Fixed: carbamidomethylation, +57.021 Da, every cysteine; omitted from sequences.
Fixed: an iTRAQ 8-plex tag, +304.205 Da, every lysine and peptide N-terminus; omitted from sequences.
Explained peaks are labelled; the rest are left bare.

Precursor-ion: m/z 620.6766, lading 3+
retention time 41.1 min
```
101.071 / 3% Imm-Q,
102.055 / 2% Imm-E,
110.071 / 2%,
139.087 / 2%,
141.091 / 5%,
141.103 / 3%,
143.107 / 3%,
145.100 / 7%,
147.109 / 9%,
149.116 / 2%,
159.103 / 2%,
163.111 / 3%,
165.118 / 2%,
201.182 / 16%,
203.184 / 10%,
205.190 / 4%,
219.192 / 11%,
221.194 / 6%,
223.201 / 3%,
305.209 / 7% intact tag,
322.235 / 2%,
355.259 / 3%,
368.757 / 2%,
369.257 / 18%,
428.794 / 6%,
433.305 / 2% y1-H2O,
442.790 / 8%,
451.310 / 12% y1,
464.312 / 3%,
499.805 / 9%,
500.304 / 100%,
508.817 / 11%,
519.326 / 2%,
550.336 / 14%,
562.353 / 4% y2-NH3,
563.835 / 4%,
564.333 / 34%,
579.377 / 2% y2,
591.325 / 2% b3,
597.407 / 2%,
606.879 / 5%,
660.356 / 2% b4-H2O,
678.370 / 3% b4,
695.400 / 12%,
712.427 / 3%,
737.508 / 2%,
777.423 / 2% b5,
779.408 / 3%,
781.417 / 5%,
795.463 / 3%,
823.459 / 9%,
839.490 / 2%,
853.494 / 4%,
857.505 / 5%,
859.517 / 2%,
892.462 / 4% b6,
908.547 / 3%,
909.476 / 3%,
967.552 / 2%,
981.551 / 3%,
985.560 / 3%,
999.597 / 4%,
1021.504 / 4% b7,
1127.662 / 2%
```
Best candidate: TGQSVDELFQK
Probability correct: 0.90
Error: -9.1 ppm; Observed mass: 1859.008 Da; Order not fixed by the main ion series: T1-Q3, L8-F9

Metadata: The sample originates from Capra hircus. Sample conditions: strain: Anhui white goat; material: ovary; itraq mix: prepubertal and pubertal ovaries. Cleaved with trypsin. Measurements were performed with Q Exactive HF as the instrument.